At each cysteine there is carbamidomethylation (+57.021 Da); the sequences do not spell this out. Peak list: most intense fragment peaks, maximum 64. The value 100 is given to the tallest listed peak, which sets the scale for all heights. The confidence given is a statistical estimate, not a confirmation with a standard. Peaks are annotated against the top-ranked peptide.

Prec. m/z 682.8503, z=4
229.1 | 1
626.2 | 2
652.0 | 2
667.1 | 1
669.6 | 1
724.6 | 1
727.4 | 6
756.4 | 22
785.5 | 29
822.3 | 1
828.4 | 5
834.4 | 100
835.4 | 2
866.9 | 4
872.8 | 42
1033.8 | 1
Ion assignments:
b(2)+: 229.1
y(18)+++: 727.4
y(19)+++: 756.4
y(20)+++: 785.5
y(21)+++: 834.4
y(22)+++: 872.8
Leading candidate: IDFSSILETFKDSLSQEQEVTRR
Confidence in the match: probable
Chemical formula: C118H190N32O42 | Calculated monoisotopic mass: 2727.3715 Da | Error: +0.2 ppm | Share of listed intensity explained: 91% | Bonds covered: 5 of 22 | Order not shown by the fragments: I6-R23

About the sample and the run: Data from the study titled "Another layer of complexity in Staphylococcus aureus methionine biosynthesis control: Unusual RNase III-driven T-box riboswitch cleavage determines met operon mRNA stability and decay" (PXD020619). Species sampled: Staphylococcus aureus subsp. aureus str. Newman. The sample: strain: Newman; material: cells; medium: chemically defined medium without methionine; treatment: methionine addition after methionine deprivation; dose: 10 mM methionine. The proteins were cleaved with trypsin. Fragment m/z values are accurate only to about 0.5.